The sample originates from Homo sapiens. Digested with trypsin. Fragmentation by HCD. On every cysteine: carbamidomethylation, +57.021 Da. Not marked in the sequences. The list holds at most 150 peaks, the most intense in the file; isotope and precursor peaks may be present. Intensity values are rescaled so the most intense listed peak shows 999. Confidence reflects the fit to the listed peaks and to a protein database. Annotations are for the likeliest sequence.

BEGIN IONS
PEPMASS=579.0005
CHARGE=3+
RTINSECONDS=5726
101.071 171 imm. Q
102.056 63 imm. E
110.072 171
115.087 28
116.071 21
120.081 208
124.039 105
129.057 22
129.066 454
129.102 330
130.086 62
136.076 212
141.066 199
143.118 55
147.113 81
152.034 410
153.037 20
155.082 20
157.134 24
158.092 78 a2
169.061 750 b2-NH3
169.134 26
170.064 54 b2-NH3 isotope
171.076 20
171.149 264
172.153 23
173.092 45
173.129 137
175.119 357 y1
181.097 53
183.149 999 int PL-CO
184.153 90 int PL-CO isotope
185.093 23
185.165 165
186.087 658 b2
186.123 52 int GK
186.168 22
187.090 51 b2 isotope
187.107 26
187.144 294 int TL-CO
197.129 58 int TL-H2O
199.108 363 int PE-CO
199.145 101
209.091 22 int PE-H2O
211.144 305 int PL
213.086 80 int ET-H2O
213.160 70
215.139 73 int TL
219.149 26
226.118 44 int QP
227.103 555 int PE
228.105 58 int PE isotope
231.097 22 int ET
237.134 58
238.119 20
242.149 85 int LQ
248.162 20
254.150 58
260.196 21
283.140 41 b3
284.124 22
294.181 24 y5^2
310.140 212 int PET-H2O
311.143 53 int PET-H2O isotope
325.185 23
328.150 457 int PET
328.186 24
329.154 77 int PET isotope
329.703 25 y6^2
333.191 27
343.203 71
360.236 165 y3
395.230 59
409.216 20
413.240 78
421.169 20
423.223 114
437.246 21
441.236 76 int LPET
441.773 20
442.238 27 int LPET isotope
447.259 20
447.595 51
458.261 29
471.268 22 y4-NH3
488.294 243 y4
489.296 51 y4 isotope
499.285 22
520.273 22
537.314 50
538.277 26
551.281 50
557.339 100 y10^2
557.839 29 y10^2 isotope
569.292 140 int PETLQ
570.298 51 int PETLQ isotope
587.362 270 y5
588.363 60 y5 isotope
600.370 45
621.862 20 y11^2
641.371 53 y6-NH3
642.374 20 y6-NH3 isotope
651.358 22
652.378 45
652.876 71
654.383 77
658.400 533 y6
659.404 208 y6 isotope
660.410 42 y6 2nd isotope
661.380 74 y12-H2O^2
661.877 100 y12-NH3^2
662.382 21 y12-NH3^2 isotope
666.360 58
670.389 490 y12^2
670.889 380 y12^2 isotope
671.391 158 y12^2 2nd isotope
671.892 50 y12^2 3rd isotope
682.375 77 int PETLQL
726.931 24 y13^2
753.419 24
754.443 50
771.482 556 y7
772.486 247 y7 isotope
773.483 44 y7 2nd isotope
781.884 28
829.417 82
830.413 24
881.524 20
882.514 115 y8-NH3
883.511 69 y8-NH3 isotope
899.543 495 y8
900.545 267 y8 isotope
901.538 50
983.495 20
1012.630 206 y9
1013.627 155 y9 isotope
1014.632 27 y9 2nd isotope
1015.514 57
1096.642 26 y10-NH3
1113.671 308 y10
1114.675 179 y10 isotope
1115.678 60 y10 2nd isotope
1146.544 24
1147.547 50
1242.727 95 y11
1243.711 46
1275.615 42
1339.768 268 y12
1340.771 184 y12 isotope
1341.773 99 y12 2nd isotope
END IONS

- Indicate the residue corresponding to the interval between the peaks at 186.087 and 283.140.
  Peak-to-peak difference 97.053; matches proline (P), residue mass 97.053.

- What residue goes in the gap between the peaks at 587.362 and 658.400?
  Spacing 71.038 -> alanine (A), residue mass 71.037.

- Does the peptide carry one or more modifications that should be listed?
  No, none.

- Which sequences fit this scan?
  GQPLPETLQLAVQGKR
Estimated probability: 0.99

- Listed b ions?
  b2 and b3.

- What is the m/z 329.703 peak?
  The annotation at m/z 329.703 is y6^2, which stands for the last 6 residues (AVQGKR), charge 2+.

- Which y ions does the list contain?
  y1, y3, y4, y5, y6, y7, y8, y9, y10, y11, y12 and y13.

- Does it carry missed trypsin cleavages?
  1; cleavage was missed after K15.